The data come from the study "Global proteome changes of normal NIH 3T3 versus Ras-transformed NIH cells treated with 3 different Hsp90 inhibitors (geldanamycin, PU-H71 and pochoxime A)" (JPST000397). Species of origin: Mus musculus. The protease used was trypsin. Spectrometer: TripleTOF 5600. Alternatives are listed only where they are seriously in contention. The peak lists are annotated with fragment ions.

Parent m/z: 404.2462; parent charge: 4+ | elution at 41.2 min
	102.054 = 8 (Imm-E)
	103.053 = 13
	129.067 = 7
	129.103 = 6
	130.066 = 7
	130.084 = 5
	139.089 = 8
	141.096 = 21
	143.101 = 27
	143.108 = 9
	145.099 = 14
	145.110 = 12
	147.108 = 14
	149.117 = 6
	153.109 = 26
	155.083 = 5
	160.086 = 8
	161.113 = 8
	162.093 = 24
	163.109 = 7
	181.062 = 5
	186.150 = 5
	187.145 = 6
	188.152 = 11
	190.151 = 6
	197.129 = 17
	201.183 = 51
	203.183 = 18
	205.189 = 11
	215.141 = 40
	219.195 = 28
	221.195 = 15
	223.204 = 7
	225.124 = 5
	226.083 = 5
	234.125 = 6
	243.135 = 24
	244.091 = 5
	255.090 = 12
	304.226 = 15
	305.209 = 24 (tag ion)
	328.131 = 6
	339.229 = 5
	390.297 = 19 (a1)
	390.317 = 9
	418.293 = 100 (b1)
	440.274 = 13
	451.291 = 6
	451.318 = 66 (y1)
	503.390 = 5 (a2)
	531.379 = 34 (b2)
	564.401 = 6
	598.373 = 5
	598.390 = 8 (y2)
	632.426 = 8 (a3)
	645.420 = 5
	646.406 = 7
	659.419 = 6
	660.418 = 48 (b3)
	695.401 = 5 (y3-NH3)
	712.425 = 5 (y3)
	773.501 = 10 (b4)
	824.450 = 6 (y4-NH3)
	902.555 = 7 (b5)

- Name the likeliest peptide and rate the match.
  (itraq8)-LIEIENFK(itraq8) (confidence 99%)

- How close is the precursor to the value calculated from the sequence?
  Using the theoretical m/z of 404.2485, one obtains an error of -5.7 ppm.

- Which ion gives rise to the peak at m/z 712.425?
  What appears at m/z 712.425 is y3, namely the last 3 residues (NFK), charge 1+.